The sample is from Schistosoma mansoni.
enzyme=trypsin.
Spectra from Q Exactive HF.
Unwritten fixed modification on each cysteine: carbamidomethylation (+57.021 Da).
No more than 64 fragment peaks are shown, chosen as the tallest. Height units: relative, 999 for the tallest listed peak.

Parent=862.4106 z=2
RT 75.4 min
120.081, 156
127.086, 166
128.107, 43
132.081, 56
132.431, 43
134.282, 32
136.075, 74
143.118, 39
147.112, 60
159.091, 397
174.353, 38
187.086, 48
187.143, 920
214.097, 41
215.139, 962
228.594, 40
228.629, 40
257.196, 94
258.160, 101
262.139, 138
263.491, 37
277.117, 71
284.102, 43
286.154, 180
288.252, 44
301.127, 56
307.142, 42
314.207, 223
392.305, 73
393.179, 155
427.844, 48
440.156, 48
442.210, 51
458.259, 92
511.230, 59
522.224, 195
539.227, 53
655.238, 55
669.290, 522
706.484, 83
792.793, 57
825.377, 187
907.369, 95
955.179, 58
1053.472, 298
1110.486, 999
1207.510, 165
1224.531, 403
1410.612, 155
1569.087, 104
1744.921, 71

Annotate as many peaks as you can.
Imm-F at 120.08; y1 at 147.11; Imm-W at 159.09; a2 at 187.14; b2 at 215.14; int VW-CO at 258.16; y2 at 262.14; int FE at 277.12; int VW at 286.15; int WN at 301.13; b3 at 314.21; y3 at 393.18; y4 at 522.22; y5 at 669.29; y7 at 825.38; y9 at 1053.47; y10 at 1110.49; y11-NH3 at 1207.51; y11 at 1224.53; y12 at 1410.61

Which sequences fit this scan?
TIVWNGPMGVFEMDK 99%

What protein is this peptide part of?
Phosphoglycerate kinase (PGK, P41759), residues 331 to 345; it is shared, with other genes numbering 1.

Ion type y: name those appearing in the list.
y1, y2, y3, y4, y5, y7, y9, y10, y11 and y12.

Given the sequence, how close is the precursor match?
The deviation from the calculated m/z of 862.4128 is -2.5 ppm.